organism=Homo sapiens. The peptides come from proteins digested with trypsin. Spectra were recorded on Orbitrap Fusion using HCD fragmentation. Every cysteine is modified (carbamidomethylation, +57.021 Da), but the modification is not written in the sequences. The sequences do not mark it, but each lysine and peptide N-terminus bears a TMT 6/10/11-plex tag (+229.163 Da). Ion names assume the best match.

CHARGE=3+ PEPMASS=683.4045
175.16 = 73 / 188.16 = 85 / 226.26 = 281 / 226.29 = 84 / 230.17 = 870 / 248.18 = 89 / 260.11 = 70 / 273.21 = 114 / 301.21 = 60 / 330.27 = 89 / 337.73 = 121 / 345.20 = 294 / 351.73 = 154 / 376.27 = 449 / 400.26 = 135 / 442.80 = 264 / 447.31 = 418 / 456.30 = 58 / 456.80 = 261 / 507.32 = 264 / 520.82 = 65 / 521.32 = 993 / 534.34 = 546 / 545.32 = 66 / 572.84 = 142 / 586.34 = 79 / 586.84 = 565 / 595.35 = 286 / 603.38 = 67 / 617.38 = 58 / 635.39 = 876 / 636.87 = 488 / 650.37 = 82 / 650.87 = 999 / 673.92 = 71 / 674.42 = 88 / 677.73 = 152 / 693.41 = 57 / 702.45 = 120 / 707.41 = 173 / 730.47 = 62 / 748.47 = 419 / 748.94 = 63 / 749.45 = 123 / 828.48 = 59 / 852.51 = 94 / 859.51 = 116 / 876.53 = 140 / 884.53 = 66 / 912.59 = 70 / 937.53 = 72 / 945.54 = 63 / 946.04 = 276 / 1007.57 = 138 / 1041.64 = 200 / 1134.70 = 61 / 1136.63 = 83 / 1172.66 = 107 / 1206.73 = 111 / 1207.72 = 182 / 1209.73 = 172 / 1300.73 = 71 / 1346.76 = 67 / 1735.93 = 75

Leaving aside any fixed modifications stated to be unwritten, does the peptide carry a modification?
The answer is no.

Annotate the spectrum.
376.27 → y(1)
447.31 → y(2)
534.34 → y(3)
635.39 → y(4)
748.47 → y(5)
876.53 → y(6)
1007.57 → y(7)
1136.63 → y(8)
1346.76 → y(10)
852.51 → y(11)++
345.20 → b(1)
702.45 → b(2)
351.73 → b(2)++
400.26 → b(3)++
912.59 → b(4)
456.80 → b(4)++
1041.64 → b(5)
521.32 → b(5)++
1172.66 → b(6)
586.84 → b(6)++
1300.73 → b(7)
650.87 → b(7)++
707.41 → b(8)++
617.38 → y(4)-H2O
730.47 → y(5)-H2O
859.51 → y(6)-NH3
748.94 → b(9)-H2O++
677.73 → prec-NH3+++
260.11 → int. MQ
230.17 → whole tag

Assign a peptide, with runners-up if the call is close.
DKPIEMQLTSAK, probability 99%

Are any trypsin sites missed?
No missed sites.